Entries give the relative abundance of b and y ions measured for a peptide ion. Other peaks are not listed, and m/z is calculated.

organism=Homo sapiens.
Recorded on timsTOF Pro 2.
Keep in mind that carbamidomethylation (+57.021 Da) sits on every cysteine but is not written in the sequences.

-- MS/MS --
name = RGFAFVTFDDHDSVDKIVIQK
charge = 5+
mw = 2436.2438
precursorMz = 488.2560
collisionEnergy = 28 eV
MZ         int        ion
================================
880.447    61         y15^2
843.530    53         y7
756.389    72         y13^2
678.372    83         b6
641.362    100        y11^2
600.408    45         y5
579.304    69         b5
487.324    49         y4
432.235    90         b4
390.214    7          b7^2
388.255    66         y3
361.198    95         b3
275.171    52         y2

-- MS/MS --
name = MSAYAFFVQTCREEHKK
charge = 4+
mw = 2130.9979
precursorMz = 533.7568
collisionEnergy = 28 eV
MZ         int        ion
================================
1215.590   12         y9
1087.531   9          y8
986.484    23         y7
921.951    40         y14^2
917.423    41         b8
840.420    55         y13^2
818.354    61         b7
804.901    32         y12^2
731.834    29         b12^2
731.367    42         y11^2
671.286    41         b6
670.352    26         y5
657.833    100        y10^2
608.299    55         y9^2
544.269    56         y8^2
541.309    23         y4
524.217    47         b5
493.745    39         y7^2
453.180    24         b4
290.117    60         b3

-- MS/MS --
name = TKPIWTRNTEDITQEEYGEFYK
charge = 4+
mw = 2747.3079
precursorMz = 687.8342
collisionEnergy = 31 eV
MZ         int        ion
================================
1342.675   40         b11
1146.543   38         b19^2
1064.457   43         y8
971.979    30         b16^2
935.415    37         y7
907.458    38         b15^2
842.936    56         b14^2
806.372    100        y6
778.907    45         b13^2
761.341    7          y12^2
671.841    55         b11^2
643.309    74         y5
586.287    47         y4
457.245    73         y3
403.690    52         y6^2
310.176    36         y2

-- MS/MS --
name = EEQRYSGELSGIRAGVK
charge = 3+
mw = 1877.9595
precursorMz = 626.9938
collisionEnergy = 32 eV
MZ         int        ion
================================
1092.496   16         b9
1029.605   29         y10
979.412    54         b8
900.562    25         y9
875.466    44         y16^2
866.934    30         b16^2
850.369    47         b7
817.400    47         b15^2
810.944    40         y15^2
787.478    48         y8
753.371    34         b13^2
746.915    100        y14^2
700.446    31         y7
668.865    31         y13^2
643.425    28         y6
618.778    40         b11^2
590.267    51         b10^2
587.333    96         y12^2
546.751    62         b9^2
543.252    35         b4
450.785    65         y9^2
394.243    25         y8^2
374.240    62         y4
350.727    26         y7^2

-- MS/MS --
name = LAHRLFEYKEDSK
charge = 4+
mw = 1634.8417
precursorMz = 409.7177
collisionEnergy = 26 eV
MZ         int        ion
================================
1030.547   65         b8
898.415    55         y7
867.484    64         b7
738.441    61         b6
726.367    7          y11^2
644.346    73         b10^2
606.309    73         y5
591.373    44         b5
478.214    83         y4
385.190    87         y6^2
349.172    100        y3

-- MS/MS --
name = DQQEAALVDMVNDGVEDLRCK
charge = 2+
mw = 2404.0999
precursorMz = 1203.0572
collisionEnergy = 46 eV
MZ         int        ion
================================
1585.716   8          b15
1550.694   46         y13
1304.626   56         y11
1205.558   100        y10
976.488    22         y8
855.421    69         b8
756.352    90         b7
576.329    100        y4

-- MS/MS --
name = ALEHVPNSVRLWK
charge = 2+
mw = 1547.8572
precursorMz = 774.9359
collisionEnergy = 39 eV
MZ         int        ion
================================
1402.759   31         b12
1235.701   16         y10
1216.680   33         b11
1103.596   51         b10
1098.642   37         y9
999.573    77         y8
902.521    19         y7
848.426    10         b8
788.478    35         y6
701.446    20         y5
550.298    100        b5
451.230    97         b4
333.192    32         y2

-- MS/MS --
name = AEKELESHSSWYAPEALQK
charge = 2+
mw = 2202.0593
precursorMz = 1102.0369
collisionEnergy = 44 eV
MZ         int        ion
================================
1503.723   14         y13
1105.568   70         y9
924.442    100        b8
919.488    75         y8
700.351    17         b6
685.388    68         y6

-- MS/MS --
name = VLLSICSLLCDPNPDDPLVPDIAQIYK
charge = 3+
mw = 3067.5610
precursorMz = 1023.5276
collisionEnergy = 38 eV
MZ         int        ion
================================
1486.779   35         y13
1485.744   34         b13
1372.170   84         y24^2
1274.648   13         b11
1256.725   71         y11
1192.096   28         y21^2
1159.672   15         y10
1159.621   30         b10
1092.038   64         y19^2
1046.588   62         y9
1035.496   71         y18^2
999.591    45         b9
955.481    31         y17^2
947.520    100        y8
897.967    60         y16^2
886.507    50         b8
792.419    47         y14^2
773.423    39         b7
686.391    34         b6
628.866    79         y11^2
551.319    59         y4
526.360    41         b5
474.263    78         y8^2
423.260    55         y3
310.176    44         y2

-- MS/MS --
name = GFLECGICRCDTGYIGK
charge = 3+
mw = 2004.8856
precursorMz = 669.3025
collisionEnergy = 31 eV
MZ         int        ion
================================
913.408    21         y8
901.887    37         b15^2
901.405    67         y15^2
844.863    100        y14^2
780.342    31         y13^2
777.360    39         b7
763.813    65         b13^2
753.378    42         y7
700.326    33         y12^2
671.816    24         y11^2
638.351    26         y6
615.274    78         y10^2
535.258    56         y9^2
480.282    28         y4
318.181    33         b3
205.097    41         b2

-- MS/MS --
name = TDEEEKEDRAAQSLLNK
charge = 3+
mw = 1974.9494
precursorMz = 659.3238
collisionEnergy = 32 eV
MZ         int        ion
================================
976.374    94         b8
937.958    67         y16^2
915.429    44         b16^2
880.445    69         y15^2
861.347    100        b7
858.408    82         b15^2
815.923    38         y14^2
801.866    61         b14^2
751.402    81         y13^2
745.324    30         b13^2
732.305    35         b6
702.414    52         y6
686.881    68         y12^2
622.833    81         y11^2
604.210    68         b5
602.260    63         b10^2
574.356    19         y5
566.741    88         b9^2
558.312    51         y10^2
500.799    78         y9^2
475.167    50         b4
346.124    46         b3
261.156    86         y2
217.082    71         b2